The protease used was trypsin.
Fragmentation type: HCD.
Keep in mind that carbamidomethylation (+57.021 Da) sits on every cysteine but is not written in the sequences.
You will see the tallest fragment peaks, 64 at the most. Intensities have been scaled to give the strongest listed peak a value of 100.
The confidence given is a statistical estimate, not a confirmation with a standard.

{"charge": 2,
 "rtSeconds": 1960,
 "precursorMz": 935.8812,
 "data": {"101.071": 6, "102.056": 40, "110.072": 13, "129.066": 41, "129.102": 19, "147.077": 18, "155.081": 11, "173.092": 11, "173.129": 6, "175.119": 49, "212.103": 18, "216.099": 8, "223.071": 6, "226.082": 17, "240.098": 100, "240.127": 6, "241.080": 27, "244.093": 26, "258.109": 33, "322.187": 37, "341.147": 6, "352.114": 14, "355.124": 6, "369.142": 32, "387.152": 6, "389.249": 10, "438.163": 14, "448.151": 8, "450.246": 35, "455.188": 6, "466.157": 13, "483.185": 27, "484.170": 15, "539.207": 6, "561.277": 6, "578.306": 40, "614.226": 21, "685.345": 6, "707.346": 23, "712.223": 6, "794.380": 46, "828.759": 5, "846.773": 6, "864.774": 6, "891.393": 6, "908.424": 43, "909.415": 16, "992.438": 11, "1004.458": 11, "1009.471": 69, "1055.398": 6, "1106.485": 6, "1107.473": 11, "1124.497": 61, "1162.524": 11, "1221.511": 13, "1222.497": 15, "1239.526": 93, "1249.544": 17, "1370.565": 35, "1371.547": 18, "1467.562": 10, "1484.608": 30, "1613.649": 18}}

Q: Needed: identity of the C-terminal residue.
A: R, that is, arginine.

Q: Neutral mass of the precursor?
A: That works out to 1869.748 Da: (m/z − 1.00728) × 2.

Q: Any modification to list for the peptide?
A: No.

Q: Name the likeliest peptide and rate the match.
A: EQENMDDTNSEQQFR
Conf.: 0.99

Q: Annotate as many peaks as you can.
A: 175.119 [y1] | 322.187 [y2] | 450.246 [y3] | 578.306 [y4] | 707.346 [y5] | 794.380 [y6] | 908.424 [y7] | 1009.471 [y8] | 1124.497 [y9] | 1239.526 [y10] | 1370.565 [y11] | 1484.608 [y12] | 1613.649 [y13] | 258.109 [b2] | 387.152 [b3] | 561.277 [y4-NH3] | 891.393 [y7-NH3] | 992.438 [y8-NH3] | 1106.485 [y9-H2O] | 1107.473 [y9-NH3] | 1221.511 [y10-H2O] | 1222.497 [y10-NH3] | 240.098 [b2-H2O] | 241.080 [b2-NH3] | 369.142 [b3-H2O] | 483.185 [b4-H2O] | 484.170 [b4-NH3] | 614.226 [b5-H2O] | 102.056 [a1] | 216.099 [int(TN)] | 226.082 [int(EN-H2O)] | 244.093 [int(EN)] | 101.071 [imm. Q]